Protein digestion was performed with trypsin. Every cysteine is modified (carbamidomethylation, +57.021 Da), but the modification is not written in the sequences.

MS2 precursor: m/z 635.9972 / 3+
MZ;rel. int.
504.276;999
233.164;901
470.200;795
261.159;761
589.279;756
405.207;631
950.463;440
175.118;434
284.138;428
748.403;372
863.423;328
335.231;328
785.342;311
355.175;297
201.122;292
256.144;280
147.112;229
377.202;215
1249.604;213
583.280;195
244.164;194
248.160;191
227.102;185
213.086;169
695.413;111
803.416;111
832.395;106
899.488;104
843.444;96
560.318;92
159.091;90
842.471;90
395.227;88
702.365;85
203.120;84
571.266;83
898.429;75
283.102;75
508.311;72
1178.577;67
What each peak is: 175.118 y1 | 405.207 y3 | 504.276 y4 | 748.403 y6 | 863.423 y7 | 950.463 y8 | 1178.577 y10 | 1249.604 y11 | 261.159 b2 | 843.444 b7 | 233.164 a2 | 201.122 LS internal | 256.144 PW-CO internal | 284.138 PW internal | 355.175 PWA internal | 470.200 PWAD internal | 159.091 Imm-W
Best candidate: IFLPWADLSDLMVTER, probability 99%
Modified residues: none; Molecular formula: C88H136N20O25S; Monoisotopic mass: 1904.9706 Da; Precursor error: -0.4 ppm; Intensity explained: 65%; Backbone bonds with an ion: 10 of 15; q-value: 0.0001; Measured neutral mass: 1904.970 Da; Order not shown by the fragments: I1-F2, L3-W5, L11-M12, T14-E15